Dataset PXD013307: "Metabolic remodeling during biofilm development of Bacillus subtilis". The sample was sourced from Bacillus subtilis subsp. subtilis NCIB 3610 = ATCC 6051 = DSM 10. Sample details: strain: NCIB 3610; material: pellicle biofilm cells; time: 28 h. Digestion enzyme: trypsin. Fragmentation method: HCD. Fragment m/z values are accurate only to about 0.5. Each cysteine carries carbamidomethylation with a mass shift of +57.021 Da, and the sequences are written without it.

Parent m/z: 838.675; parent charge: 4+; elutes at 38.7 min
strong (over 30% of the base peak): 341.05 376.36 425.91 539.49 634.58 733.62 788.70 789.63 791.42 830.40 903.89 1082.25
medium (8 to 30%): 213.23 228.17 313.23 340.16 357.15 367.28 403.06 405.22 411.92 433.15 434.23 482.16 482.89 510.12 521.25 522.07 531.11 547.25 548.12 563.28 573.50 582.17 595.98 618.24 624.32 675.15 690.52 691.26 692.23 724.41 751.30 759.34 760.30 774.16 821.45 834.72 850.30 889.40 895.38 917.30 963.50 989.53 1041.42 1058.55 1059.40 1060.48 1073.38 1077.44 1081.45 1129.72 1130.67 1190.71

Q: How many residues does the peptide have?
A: 30 residues in total.

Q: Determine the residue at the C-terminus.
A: R (arginine).

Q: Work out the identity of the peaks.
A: 434.23: y3; 563.28: y4; 692.23: y5; 791.42: y6; 1041.42: y8; 521.25: y8++; 733.62: y12++; 903.89: y15++; 1081.45: y19++; 313.23: b3; 751.30: b7; 376.36: b7++; 850.30: b8; 425.91: b8++; 963.50: b9; 1077.44: b10; 539.49: b10++; 1190.71: b11; 595.98: b11++; 624.32: b12++; 618.24: b6-H2O; 1059.40: b10-H2O; 482.16: b5-NH3 or b9++; 1060.48: b10-H2O iso1

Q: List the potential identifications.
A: KLAEGHDVINLGQGNPDQPTPEHIVEEMKR - confident

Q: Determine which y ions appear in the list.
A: y3, y4, y5, y6, y8, y12, y15 and y19.

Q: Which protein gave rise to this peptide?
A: L-glutamine--4-(methylsulfanyl)-2-oxobutanoate aminotransferase (mtnE, O31665), residues 27 to 56.

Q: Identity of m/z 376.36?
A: m/z 376.36 is due to b7++, that is, the first 7 residues (KLAEGHD), charge 2+.

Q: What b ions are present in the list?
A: b3, b7, b8, b9, b10, b11 and b12.